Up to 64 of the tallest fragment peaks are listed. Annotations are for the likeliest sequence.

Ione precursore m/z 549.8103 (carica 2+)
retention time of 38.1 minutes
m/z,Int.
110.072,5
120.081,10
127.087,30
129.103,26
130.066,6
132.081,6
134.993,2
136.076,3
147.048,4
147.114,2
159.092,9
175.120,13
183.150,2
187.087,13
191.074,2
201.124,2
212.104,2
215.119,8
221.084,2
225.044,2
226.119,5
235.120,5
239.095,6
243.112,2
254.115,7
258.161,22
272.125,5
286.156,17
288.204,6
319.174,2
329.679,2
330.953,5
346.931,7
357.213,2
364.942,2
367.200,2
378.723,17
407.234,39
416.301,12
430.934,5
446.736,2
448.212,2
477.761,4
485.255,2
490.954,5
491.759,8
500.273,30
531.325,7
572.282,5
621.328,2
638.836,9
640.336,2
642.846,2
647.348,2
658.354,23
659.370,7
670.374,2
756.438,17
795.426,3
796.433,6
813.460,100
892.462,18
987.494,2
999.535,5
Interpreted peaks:
175.120 → y1
288.204 → y2
416.301 → y3
531.325 → y4
756.438 → y6
378.723 → y6(2+)
813.460 → y7
407.234 → y7(2+)
999.535 → y8
500.273 → y8(2+)
286.156 → b2
796.433 → y7-NH3
491.759 → y8-NH3(2+)
258.161 → a2
226.119 → internal PQ
357.213 → internal DKL
159.092 → imm(W)
Proposed peptide: VWGPQDKLR, 0.99
Elemental formula: C50H79N15O13 | Calculated mass: 1097.5982 Da | Mass error: +7.2 ppm | Cleavages seen: 7 of 8 | Observed mass: 1097.606 Da

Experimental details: Sample origin: Homo sapiens. For these spectra the fragmentation method was HCD.